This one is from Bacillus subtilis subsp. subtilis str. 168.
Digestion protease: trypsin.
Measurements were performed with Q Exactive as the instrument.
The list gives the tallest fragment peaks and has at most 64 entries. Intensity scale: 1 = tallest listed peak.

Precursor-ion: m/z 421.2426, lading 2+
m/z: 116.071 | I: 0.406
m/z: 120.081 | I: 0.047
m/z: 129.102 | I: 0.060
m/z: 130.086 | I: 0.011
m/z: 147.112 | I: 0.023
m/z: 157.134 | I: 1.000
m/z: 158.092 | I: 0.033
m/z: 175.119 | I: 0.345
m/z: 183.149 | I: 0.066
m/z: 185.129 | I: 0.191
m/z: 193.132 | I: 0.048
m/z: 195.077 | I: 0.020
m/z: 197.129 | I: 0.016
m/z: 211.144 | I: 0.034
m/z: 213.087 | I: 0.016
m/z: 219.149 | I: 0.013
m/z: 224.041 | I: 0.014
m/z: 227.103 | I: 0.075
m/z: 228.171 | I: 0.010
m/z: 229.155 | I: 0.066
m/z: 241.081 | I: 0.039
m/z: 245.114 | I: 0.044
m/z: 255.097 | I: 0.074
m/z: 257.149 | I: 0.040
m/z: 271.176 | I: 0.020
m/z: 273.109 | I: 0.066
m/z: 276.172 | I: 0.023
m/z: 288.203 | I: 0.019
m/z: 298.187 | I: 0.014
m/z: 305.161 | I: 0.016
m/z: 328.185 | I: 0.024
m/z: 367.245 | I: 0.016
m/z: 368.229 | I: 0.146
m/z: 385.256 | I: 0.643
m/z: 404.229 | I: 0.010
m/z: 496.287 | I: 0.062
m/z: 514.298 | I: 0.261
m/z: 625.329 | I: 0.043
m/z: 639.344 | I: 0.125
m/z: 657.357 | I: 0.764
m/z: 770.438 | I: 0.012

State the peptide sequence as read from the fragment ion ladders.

The neutral mass is 840.471 Da for the 2+ precursor at m/z 421.2426.

From the C-terminus, the y series, with water plus one proton (19.018) as its origin:
y1 175.119: +156.101 = R
y2 288.203: +113.084 = L/I
y3 385.256: +97.053 = P
y4 514.298: +129.042 = E
y5 657.357: +143.059 = E(+14.02)
y6 770.438: +113.081 = L/I
Mass difference, last y ion to MH+: 71.04 = A

b ions read from the N-terminal end; the starting point is a proton (1.007):
b2 185.129: +184.122 = maybe A + L/I; order not shown
b3 328.185: +143.056 = E(+14.02)

Result: ALE[Methyl]EPIR, 840.471 Da (calculated). Caveat: nothing in these steps tells L from I.

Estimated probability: 0.90
Peak assignments: a2 = 157.134, y1-NH3 = 158.092, y1 = 175.119, int PI-CO = 183.149, b2 = 185.129, int PI = 211.144, int EP = 227.103, int LE[Methyl]-CO = 229.155, int E[Methyl]E-CO = 245.114, int E[Methyl]E-H2O = 255.097, int LE[Methyl] = 257.149, y2-NH3 = 271.176, int E[Methyl]E = 273.109, y2 = 288.203, b3 = 328.185, y3-H2O = 367.245, y3-NH3 = 368.229, y3 = 385.256, y4-H2O = 496.287, y4 = 514.298, y5-H2O = 639.344, y5 = 657.357, y6 = 770.438